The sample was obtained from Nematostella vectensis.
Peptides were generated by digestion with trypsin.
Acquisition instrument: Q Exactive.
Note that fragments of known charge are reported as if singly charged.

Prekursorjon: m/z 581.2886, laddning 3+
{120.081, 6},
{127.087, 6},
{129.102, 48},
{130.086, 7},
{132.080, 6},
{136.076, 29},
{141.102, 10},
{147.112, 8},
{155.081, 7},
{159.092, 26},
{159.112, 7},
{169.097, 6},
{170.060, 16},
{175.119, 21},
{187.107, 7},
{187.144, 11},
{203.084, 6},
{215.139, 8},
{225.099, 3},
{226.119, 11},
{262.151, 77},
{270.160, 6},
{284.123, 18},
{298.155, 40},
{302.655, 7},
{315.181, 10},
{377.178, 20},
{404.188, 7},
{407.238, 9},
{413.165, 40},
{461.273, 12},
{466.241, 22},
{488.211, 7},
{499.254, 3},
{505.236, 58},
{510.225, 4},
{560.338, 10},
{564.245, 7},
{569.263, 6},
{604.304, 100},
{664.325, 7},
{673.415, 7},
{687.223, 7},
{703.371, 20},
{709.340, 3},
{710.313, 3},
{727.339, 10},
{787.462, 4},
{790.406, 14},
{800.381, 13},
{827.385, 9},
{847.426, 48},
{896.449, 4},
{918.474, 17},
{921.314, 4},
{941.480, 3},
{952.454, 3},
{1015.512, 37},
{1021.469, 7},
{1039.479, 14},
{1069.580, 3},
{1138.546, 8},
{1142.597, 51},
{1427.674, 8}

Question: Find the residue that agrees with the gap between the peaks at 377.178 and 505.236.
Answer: Peak-to-peak difference 128.058; matches glutamine (Q), residue mass 128.059.

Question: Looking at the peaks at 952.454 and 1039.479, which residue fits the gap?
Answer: A difference of 87.025 is observed; it matches serine (S), residue mass 87.032.

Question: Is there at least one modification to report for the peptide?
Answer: No modification to report.

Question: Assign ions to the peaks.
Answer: 175.119 is y(1) | 262.151 is y(2) | 377.178 is y(3) | 505.236 is y(4) | 604.304 is y(5) | 302.655 is y(5)^2 | 703.371 is y(6) | 790.406 is y(7) | 847.426 is y(8) | 1015.512 is y(10) | 1427.674 is y(14) | 315.181 is b(2) | 727.339 is b(6) | 952.454 is b(9) | 1039.479 is b(10) | 1138.546 is b(11) | 488.211 is y(4)-17 | 499.254 is y(10)-18^2 | 298.155 is b(2)-17 | 710.313 is b(6)-17 | 404.188 is b(7)-17^2 | 1021.469 is b(10)-18 | 127.087 is internal PG-28 | 141.102 is internal PA-28 | 155.081 is internal PG | 159.112 is internal SV-28 | 169.097 is internal PA | 187.107 is internal SV | 226.119 is internal PAG | 284.123 is internal PGE | 413.165 is internal PGEE | 159.092 is imm(W)

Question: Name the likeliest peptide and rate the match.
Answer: WKPGEEPAGSVVQDSR, probability 99%

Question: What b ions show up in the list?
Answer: b2, b6, b9, b10 and b11.

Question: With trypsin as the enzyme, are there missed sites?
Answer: No, none.

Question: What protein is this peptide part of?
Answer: ubiquitinyl hydrolase 1 (NEMVEDRAFT_v1g125202, A7SNS9), residues 57 to 72.